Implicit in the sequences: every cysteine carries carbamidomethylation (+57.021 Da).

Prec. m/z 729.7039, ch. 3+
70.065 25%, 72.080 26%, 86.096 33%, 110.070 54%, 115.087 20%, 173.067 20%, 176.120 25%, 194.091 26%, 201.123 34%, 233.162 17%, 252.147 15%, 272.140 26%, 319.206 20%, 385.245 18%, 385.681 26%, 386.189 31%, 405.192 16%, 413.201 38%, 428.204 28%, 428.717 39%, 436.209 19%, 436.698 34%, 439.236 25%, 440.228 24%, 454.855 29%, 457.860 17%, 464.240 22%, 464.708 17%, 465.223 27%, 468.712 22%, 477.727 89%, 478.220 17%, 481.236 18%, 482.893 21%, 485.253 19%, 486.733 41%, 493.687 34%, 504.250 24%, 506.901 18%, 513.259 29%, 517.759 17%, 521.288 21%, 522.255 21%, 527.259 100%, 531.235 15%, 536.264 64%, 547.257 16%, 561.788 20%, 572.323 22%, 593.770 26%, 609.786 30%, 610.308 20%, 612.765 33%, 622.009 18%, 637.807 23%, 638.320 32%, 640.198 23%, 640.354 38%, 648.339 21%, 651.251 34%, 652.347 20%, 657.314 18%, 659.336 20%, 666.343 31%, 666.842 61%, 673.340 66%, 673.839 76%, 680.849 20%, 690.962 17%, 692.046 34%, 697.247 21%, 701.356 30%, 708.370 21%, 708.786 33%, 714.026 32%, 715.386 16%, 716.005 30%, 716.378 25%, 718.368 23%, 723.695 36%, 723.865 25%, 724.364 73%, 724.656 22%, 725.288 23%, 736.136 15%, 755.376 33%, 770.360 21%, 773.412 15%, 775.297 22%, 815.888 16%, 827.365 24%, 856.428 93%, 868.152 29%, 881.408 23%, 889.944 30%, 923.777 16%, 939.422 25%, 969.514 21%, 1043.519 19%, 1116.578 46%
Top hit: DRDFVHTTVFITDTVQHR
Match confidence: 0.99
Elemental formula: C96H147N29O30
Explained intensity: 31%
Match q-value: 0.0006
Precursor neutral mass: 2186.090 Da
Assigned peaks: immonium V 72.080, immonium L/I 86.096, immonium H 110.070, b2 272.140, b6^2 385.681, y7^2 428.717, b7^2 436.209, b8-H2O^2 477.727, b8-NH3^2 478.220, y8^2 485.253, b8^2 486.733, b9-H2O^2 527.259, b9^2 536.264, y5 640.354, b11^2 666.343, p-H2O^3 723.695, y6 755.376, b6 770.360, b14-H2O^2 815.888, y7 856.428, y8 969.514, y9 1116.578

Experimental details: Species sampled: Haloferax mediterranei ATCC 33500. The sample: strain: R-4 (ATCC 33500); material: membrane fraction (detergent micelles); genotype: wild type; treatment: anaerobic with 50 mM nitrate (denitrifying); time: 6 days anaerobic incubation; medium: 20% salt water with 0.5% yeast extract; extract: Triton X-100 solubilised membrane proteins; method: reversed-phase peptide LC, positive ESI QTOF, Auto MS/MS. Protease used: trypsin. Fragmentation was done with CID.